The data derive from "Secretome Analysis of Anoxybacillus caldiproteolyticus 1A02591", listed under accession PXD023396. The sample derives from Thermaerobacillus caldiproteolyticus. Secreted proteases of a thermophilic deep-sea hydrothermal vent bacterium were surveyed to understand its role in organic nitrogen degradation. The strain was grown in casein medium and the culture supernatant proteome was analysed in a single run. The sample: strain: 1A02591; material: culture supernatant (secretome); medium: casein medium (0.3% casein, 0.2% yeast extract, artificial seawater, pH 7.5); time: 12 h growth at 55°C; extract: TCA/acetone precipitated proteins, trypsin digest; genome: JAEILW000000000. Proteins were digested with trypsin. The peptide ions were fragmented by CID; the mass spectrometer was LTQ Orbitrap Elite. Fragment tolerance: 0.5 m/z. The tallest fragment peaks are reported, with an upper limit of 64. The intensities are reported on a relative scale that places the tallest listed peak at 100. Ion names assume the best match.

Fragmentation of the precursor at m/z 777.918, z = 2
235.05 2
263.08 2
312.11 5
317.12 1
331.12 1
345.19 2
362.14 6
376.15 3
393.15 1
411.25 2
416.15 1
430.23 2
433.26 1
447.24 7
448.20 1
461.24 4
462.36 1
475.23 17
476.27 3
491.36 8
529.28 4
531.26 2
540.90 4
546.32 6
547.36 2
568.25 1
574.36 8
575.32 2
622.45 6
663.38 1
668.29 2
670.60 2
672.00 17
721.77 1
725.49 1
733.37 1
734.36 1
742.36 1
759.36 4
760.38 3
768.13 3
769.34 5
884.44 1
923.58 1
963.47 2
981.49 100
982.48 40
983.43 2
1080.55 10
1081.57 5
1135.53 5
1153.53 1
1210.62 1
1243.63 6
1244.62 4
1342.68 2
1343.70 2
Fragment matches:
- y3, 345.19
- y5, 531.26
- y6, 668.29
- y9, 981.49
- y9^2, 491.36
- y10, 1080.55
- y10^2, 540.90
- y11, 1243.63
- y11^2, 622.45
- y12^2, 672.00
- b3, 312.11
- b4, 475.23
- b5, 574.36
- b11, 1210.62
- y7-H2O^2, 376.15
- a4, 447.24
- a5, 546.32
- b4 M+1, 476.27
- b5 M+1, 575.32
- y9 M+1, 982.48
- y10 M+1, 1081.57
- y11 M+1, 1244.62
Candidate peptides:
#1 LVVYVPDTHADAVR - confident
PTMs: none; Calculated mass: 1553.8202 Da; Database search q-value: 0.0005; Protein match: GTP cyclohydrolase 1 type 2 homolog (HNR31_000261, A0A7V9Z3R7); Residues: 140-153; Organism: Thermaerobacillus caldiproteolyticus; Observed mass: 1553.821 Da